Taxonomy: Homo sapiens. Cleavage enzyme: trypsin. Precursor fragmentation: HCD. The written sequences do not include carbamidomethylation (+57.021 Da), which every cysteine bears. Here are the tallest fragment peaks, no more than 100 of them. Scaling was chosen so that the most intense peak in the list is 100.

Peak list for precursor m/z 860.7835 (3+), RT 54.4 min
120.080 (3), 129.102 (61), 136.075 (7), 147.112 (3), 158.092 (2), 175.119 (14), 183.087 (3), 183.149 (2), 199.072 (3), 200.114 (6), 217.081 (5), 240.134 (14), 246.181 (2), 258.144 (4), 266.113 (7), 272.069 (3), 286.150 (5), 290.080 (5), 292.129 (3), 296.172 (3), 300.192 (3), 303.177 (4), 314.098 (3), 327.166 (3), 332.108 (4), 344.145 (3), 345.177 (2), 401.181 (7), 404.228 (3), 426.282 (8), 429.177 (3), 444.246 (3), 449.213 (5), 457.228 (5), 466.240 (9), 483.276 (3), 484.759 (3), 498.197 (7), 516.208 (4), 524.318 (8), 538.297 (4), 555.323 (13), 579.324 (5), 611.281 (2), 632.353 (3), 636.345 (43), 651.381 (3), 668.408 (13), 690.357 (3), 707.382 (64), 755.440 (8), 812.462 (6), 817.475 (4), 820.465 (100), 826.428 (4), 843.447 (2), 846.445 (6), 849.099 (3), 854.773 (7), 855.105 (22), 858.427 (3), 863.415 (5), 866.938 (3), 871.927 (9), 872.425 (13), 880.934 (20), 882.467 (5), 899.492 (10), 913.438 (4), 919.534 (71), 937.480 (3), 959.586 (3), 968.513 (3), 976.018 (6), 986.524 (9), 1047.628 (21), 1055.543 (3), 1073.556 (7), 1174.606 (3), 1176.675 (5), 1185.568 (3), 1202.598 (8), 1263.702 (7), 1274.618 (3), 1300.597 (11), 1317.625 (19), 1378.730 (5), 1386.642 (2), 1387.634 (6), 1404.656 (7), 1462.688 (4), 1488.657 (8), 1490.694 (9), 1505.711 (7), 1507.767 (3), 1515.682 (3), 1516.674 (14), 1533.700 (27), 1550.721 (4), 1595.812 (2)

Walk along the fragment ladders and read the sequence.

The 3+ precursor at m/z 860.7835 corresponds to a neutral mass of 2579.329 Da.

Start at 19.018 (water plus a proton) and follow the y series from the C-terminus:
y1 175.119: +156.101 = R
y2 303.177: +128.058 = Q
y3 466.240: +163.063 = Y
y4 579.324: +113.084 = L/I
y5 636.345: +57.021 = G
y6 707.382: +71.037 = A
y7 820.465: +113.083 = L/I
y8 919.534: +99.069 = V
y9 1047.628: +128.094 = K
y10 1176.675: +129.047 = E
y11 1263.702: +87.027 = S
y12 1378.730: +115.028 = D
y13 1507.767: +129.037 = E
MH+ - last y ion: 1072.57 = a gap of unknown composition

Series: b; read from: N-terminus; start: a proton (1.007):
b 200.114: +199.107 = a gap (could be A + Q, in either order)
b 426.282: +226.168 = tentatively L/I + L/I
b 555.323: +129.041 = E
b 668.408: +113.085 = L/I
b 755.440: +87.032 = S
b 812.462: +57.022 = G
b 899.492: +87.030 = S
b 986.524: +87.032 = S
b 1073.556: +87.032 = S
b 1202.598: +129.042 = E
b 1317.625: +115.027 = D
b 1404.656: +87.031 = S
b 1533.700: +129.044 = E

Sequence with mass gaps: [gap 199.107][gap 226.168]ELSGSSSEDSEKVLAGLYQR. L = Leu or Ile.

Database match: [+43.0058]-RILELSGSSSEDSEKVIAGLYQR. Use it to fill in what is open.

[+43.0058]-R accounts for the 199.107 gap (calc. 199.107).
IL accounts for the 226.168 gap (calc. 226.168).
Its calculated mass is 2579.319 Da, and the precursor gives 2579.329.

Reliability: confident
Matched peaks:
ion	m/z
Y immonium	136.075
y1-NH3	158.092
y1	175.119
internal SE-H2O	199.072
b1	200.114
internal SE	217.081
internal EK-H2O	240.134
internal EK	258.144
y2-NH3	286.150
internal YQ	292.129
b2-NH3	296.172
y2	303.177
internal SED-H2O	314.098
internal SEK-H2O	327.166
internal SED	332.108
internal SEK	345.177
b3	426.282
internal SEKV	444.246
y3-NH3	449.213
y3	466.240
b9-H2O++	484.759
y9++	524.318
b4-NH3	538.297
b4	555.323
y4	579.324
y11++	632.353
y5	636.345
b5-NH3	651.381
b5	668.408
y6-NH3	690.357
y6	707.382
b6	755.440
b7	812.462
y7	820.465
precursor-H2O+++	854.773
precursor-NH3+++	855.105
b16-H2O++	871.927
b16-NH3++	872.425
b16++	880.934
b8-NH3	882.467
b8	899.492
y8	919.534
b17++	937.480
b9-H2O	968.513
b9	986.524
y9	1047.628
b10-H2O	1055.543
b10	1073.556
a11	1174.606
y10	1176.675
b11-NH3	1185.568
b11	1202.598
y11	1263.702
b12-NH3	1300.597
b12	1317.625
y12	1378.730
b13-H2O	1386.642
b13-NH3	1387.634
b13	1404.656
a14	1505.711
y13	1507.767
b14-H2O	1515.682
b14-NH3	1516.674
b14	1533.700